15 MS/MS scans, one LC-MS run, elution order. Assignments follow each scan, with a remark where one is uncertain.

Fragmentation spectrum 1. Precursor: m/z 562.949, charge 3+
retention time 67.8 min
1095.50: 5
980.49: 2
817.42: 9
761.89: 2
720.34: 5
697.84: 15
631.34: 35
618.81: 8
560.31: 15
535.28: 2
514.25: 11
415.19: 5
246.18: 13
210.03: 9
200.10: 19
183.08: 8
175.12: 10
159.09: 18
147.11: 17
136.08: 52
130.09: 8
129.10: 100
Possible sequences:
1. YKGNKDYWAANEVK isolated at M+1 - high
Elemental formula: C77H112N20O23; Monoisotopic mass: 1684.8209 Da; Bond coverage: 9 of 13; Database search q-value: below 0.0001; From protein: Dipeptide ABC transporter-periplasmic binding protein (dppA-II, Q88PG6); Taxon: Pseudomonas putida; Order not shown by the fragments: G3-K5, A10-E12
Assignments: y1-H2O (129.10), y1-NH3 (130.09), Y immonium (136.08), y1 (147.11), W immonium (159.09), y2 (246.18), GNKD internal (415.19), y5 (560.31), y6 (631.34), y12++ (697.84), y13++ (761.89), y7 (817.42), y8 (980.49), y9 (1095.50)

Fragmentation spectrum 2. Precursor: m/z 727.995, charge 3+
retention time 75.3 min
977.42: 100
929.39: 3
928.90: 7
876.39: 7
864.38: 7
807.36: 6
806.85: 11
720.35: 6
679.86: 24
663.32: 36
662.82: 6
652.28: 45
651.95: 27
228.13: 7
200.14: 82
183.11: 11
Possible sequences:
1. NLPEDQRTGYMGPQEC(+57.02)ASK isolated at M+1 - low
Assignments: a2 (200.14), b2 (228.13), y17+++ (651.95), y17+++ M+1 (652.28), y15++ (864.38), y8 (876.39), y16++ (928.90), y17++ (977.42)

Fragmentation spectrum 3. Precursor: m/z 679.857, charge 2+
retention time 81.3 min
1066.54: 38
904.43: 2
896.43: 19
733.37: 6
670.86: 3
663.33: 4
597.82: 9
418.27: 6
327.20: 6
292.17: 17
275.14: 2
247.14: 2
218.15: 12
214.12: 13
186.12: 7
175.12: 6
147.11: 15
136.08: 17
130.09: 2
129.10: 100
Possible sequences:
1. YKGLYAEDSIAK isolated at M+1 - high
Elemental formula: C62H96N14O20; Monoisotopic mass: 1356.6925 Da; Bond coverage: 7 of 11; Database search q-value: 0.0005; From protein: Multidrug efflux transport system-putative membrane fusion protein (mdtA, Q88GY1); Taxon: Pseudomonas putida; Order not shown by the fragments: G3-L4, A6-D8, S9-I10
Assignments: y1-H2O (129.10), y1-NH3 (130.09), Y immonium (136.08), y1 (147.11), KG internal (186.12), y2 (218.15), b2-NH3 (275.14), b2 (292.17), y4 (418.27), y11++ (597.82), y7 (733.37), y8 (896.43), y10 (1066.54)

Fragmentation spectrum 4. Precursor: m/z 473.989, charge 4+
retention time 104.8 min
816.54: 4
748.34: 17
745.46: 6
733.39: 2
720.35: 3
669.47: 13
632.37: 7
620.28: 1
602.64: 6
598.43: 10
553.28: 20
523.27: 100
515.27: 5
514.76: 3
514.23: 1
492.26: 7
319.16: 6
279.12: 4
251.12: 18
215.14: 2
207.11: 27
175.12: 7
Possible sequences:
1. SFDRNQVPNWRPGYR isolated at M+1 - fairly high
Elemental formula: C84H122N28O23; Monoisotopic mass: 1890.9238 Da; Bond coverage: 6 of 14; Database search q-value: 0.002; From protein: PqqA binding protein 1 (pqqD1, Q88QV7); Taxon: Pseudomonas putida; Order not shown by the fragments: S1-F2, D3-N5, P8-R11, P12-Y14
Assignments: y1 (175.12), a2 (207.11), y4 (492.26), y8-NH3++ (514.76), y8++ (523.27), y13+++ (553.28), b5 (620.28), a6 (720.35), b6 (748.34)

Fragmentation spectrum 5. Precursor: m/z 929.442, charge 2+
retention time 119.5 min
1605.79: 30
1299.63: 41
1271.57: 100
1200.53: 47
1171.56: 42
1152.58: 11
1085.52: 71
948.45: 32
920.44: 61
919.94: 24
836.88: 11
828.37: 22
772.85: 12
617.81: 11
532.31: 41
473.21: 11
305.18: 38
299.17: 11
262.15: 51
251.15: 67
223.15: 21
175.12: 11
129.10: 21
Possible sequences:
1. IAQC(+57.02)IADHSGNWLESR isolated at M+1 - high
Elemental formula: C78H121N25O26S; Monoisotopic mass: 1855.8635 Da; Bond coverage: 9 of 15; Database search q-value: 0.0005; From protein: Glycine cleavage system transcriptional repressor (PP_0357, Q88QX7); Taxon: Pseudomonas putida; Order not shown by the fragments: I1-A2, S9-E14
Assignments: y1 (175.12), y2 (262.15), b4 (473.21), y13++ (772.85), y14-NH3++ (828.37), y14++ (836.88), prec-H2O++ (919.94), prec-NH3++ (920.44), y8 (948.45), y9 (1085.52), y10 (1200.53), y11 (1271.57)

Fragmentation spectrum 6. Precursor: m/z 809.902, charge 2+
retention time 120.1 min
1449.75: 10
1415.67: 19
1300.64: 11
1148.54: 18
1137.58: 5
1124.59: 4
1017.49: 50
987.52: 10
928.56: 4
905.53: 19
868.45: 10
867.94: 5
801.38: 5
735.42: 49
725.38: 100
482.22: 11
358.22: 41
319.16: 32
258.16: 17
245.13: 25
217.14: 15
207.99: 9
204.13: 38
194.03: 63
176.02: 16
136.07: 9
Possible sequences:
1. NQRPELWNVYN(+0.98)GK - medium
Assignments: Y immonium (136.07), y2 (204.13), y3 (319.16), y4 (482.22), prec-NH3++ (801.38), b9 (1137.58), b10 (1300.64), b11 (1415.67)

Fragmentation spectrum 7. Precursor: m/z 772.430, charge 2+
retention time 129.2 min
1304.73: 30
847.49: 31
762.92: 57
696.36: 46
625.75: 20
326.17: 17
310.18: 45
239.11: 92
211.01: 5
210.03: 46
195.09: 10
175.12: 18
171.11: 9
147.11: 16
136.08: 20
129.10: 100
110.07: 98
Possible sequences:
1. HTTGTVVPVELVYK isolated at M+1 - fairly high
Elemental formula: C71H115N17O21; Monoisotopic mass: 1541.8453 Da; Bond coverage: 4 of 13; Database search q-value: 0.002; From protein: Carbohydrate-selective porin (oprB-III, Q88GZ5); Taxon: Pseudomonas putida; Order not shown by the fragments: H1-T2, T3-V7, P8-V12
Assignments: H immonium (110.07), y1-H2O (129.10), Y immonium (136.08), y1 (147.11), b2 (239.11), y2 (310.18), PVE internal (326.17), b7 (696.36), prec-H2O++ (762.92), y7 (847.49), y12 (1304.73)

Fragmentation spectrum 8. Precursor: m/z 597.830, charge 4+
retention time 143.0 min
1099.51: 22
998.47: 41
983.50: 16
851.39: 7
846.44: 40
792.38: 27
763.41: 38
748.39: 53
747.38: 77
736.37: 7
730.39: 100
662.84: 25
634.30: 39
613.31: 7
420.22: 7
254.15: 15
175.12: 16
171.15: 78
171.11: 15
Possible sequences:
1. VVARPLAGEGLVNQHVIGC(+57.02)LER isolated at M+1 - fairly high
Elemental formula: C103H175N33O30S; Monoisotopic mass: 2386.2903 Da; Bond coverage: 9 of 21; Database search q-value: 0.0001; From protein: LysR family transcriptional regulator (PP_2210, Q88KS9); Taxon: Pseudomonas putida; Order not shown by the fragments: A3-L11, N13-Q14, G18-E21
Assignments: VA internal (171.11), a2 (171.15), y1 (175.12), y10++ (613.31), y5 (634.30), y11++ (662.84), y20+++ (730.39), y6 (747.38), y21+++ (763.41), y7 (846.44), y8 (983.50)

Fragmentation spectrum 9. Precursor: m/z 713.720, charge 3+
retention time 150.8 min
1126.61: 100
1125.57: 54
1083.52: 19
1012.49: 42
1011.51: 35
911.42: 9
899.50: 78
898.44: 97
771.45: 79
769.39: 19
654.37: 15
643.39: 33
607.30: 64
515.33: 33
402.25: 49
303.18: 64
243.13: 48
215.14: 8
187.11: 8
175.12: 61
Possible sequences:
1. RQQLQDEIGGLQQQLVQR isolated at M+2 - high
Elemental formula: C89H153N31O30; Monoisotopic mass: 2136.1400 Da; Bond coverage: 12 of 17; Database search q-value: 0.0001; From protein: Membrane fusion protein (MFP) family protein (PP_0166, Q88RG4); Taxon: Pseudomonas putida; Order not shown by the fragments: R1-Q5
Assignments: y1 (175.12), EI-CO internal (215.14), EI internal (243.13), y2 (303.18), y3 (402.25), y4 (515.33), y5 (643.39), b5 (654.37), b6 (769.39), y6 (771.45), b7 (898.44), y7 (899.50), b8 (1011.51), b10 (1125.57)

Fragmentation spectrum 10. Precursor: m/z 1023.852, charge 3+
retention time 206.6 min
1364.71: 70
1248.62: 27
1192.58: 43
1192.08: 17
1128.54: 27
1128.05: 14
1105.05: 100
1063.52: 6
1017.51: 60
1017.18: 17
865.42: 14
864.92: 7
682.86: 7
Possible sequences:
1. ELESLLQEFHISHIRDNLGMSLSGGER isolated at M+2 - low
Assignments: y16++ (864.92), y16++ M+1 (865.42), prec-H2O+++ (1017.18), prec-NH3+++ (1017.51), y19++ (1063.52), y20++ (1128.05), y20++ M+1 (1128.54), y21++ (1192.08), y21++ M+1 (1192.58), y22++ (1248.62)

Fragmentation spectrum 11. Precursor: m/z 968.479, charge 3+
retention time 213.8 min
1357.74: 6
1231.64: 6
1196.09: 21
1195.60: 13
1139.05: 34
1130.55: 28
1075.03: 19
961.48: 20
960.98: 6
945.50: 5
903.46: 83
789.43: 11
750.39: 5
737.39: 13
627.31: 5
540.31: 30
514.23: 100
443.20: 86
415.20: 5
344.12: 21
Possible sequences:
1. C(+39.99)SIVAIQEVDPQETNKYGVIAGEMIR - low
Assignments: b3 (344.12), a4 (415.20), b4 (443.20), b5 (514.23), b6 (627.31), y7 (789.43), y16++ (903.46), y9 (945.50), y17++ (960.98), y19++ (1075.03), y20-NH3++ (1130.55), y20++ (1139.05), y21++ (1195.60), y21++ M+1 (1196.09)

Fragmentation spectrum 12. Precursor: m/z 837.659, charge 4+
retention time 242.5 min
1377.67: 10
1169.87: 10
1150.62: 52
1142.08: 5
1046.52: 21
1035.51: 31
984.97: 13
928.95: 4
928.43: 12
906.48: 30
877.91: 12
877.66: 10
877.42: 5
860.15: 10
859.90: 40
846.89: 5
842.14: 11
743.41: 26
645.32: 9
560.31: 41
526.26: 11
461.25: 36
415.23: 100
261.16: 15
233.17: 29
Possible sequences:
1. FIMGN(+0.98)PLIQDTFNTNRWDYLYSLQPGGGK isolated at M+1 - very low
2. FIMGNPLIQDTFNTN(+0.98)RWDYLYSLQPGGGK isolated at M+1 - very low
3. FIMGNPLIQ(+0.98)DTFNTNRWDYLYSLQPGGGK isolated at M+1 - very low
4. FIMGNPLIQDTFN(+0.98)TNRWDYLYSLQPGGGK isolated at M+1 - very low
Assignments (top candidate): a2 (233.17), b2 (261.16), y5 (415.23), y6-NH3 (526.26), y8 (743.41), y9 (906.48), y17++ (984.97)

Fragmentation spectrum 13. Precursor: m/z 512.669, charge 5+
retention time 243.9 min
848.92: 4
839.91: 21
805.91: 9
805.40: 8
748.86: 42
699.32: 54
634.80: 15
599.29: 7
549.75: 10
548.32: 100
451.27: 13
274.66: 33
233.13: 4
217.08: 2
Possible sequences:
1. MTLDRDAASHVAEVLSEALPYIR isolated at M+2 - fairly high
Elemental formula: C111H181N31O36S; Monoisotopic mass: 2556.3006 Da; Bond coverage: 9 of 22; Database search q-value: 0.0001; From protein: Acetylglutamate kinase (argB, P59300); Taxon: Pseudomonas putida; Order not shown by the fragments: M1-H10, E17-L19, Y21-R23
Assignments: SE internal (217.08), y4++ (274.66), y3 (451.27), y4 (548.32), b10++ (549.75), b11++ (599.29), b12++ (634.80), b13++ (699.32), b14++ (748.86), b15++ (805.40), b15++ M+1 (805.91), b16-H2O++ (839.91), b16++ (848.92)

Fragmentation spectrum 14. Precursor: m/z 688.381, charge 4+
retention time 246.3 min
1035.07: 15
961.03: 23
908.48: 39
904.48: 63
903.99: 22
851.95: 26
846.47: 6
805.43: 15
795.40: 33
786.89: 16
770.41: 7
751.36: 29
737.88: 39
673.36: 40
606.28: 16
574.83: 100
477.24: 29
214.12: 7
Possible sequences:
1. ALAPEPQLLLLDEPFSNLDVELRR isolated at M+2 - low
Assignments: y11++ (673.36), y12++ (737.88), y6-NH3 (770.41), y13-NH3++ (786.89), y13++ (795.40), y14++ (851.95), y15++ (908.48)

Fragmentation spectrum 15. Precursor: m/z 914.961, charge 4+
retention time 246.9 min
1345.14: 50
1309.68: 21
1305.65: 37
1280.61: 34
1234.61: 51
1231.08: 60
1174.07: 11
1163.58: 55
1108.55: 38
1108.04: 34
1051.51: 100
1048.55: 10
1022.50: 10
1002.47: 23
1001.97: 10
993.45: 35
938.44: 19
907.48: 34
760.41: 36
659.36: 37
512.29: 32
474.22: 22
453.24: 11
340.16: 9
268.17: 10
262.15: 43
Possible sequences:
1. ILGPISASNIEVDMIVQNVAHDNTTDFTFTVHR isolated at M+2 - fairly high
Elemental formula: C160H252N44O52S; Monoisotopic mass: 3653.8148 Da; Bond coverage: 11 of 32; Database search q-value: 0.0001; From protein: Aspartate kinase (PP_4473, Q88EI9); Taxon: Pseudomonas putida; Order not shown by the fragments: I1-I10, D13-M14, Q17-T25, T30-R33
Assignments: LGP internal (268.17), y4 (512.29), y5 (659.36), y6 (760.41), y7 (907.48), y17-NH3++ (993.45), y17++ (1001.97), y17++ M+1 (1002.47), y8 (1022.50), y18++ (1051.51), y19++ (1108.04), y21++ (1231.08), y22++ (1280.61), y23++ (1345.14)

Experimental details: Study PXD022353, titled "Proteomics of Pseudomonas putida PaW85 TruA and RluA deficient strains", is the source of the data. The sample originates from Pseudomonas putida KT2440. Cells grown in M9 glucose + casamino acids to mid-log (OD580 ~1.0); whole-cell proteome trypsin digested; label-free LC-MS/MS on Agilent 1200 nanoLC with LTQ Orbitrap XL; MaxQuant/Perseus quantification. Digest: trypsin. Instrument: LTQ Orbitrap XL.